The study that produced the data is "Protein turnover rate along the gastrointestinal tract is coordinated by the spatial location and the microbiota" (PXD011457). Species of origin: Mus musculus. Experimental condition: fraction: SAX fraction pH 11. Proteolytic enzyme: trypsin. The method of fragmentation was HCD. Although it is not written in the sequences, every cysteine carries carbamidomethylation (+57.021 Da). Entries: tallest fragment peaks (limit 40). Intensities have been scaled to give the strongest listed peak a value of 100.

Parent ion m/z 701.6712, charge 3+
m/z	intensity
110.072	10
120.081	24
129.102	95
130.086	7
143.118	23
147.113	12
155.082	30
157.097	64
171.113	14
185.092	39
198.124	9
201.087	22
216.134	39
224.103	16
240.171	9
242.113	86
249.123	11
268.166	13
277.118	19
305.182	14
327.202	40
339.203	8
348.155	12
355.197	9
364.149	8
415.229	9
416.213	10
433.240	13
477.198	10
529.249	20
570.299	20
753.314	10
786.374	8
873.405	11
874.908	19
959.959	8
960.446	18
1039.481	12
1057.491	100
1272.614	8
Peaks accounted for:
110.072: immonium H
120.081: immonium F
129.102: y1-18
130.086: y1-17
143.118: int. GI-28
147.113: y1
155.082: int. PG
157.097: a2
171.113: int. GI
185.092: b2
198.124: int. SK-18
201.087: int. AE
216.134: int. SK
224.103: b3-18
242.113: b3
249.123: int. EF-28
268.166: int. PGI
277.118: int. EF
305.182: y3
327.202: a4
339.203: int. PGIA
348.155: int. AEF
355.197: b4
364.149: int. FES
415.229: y4-18
416.213: y4-17
433.240: y4
477.198: int. AEFE
529.249: y10^2
570.299: y5
786.374: y7
873.405: y8
874.908: y16^2
959.959: y18^2
960.446: y9
1039.481: y10-18
1057.491: y10
1272.614: y12
Assignment: SPGIAEFESKPSSSEHQGTK (prob. 99%)
Modifications: none | Elemental formula: C89H139N25O34 | Theoretical neutral mass: 2101.9916 Da | Precursor error: +0.1 ppm | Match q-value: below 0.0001 | Precursor neutral mass: 2101.992 Da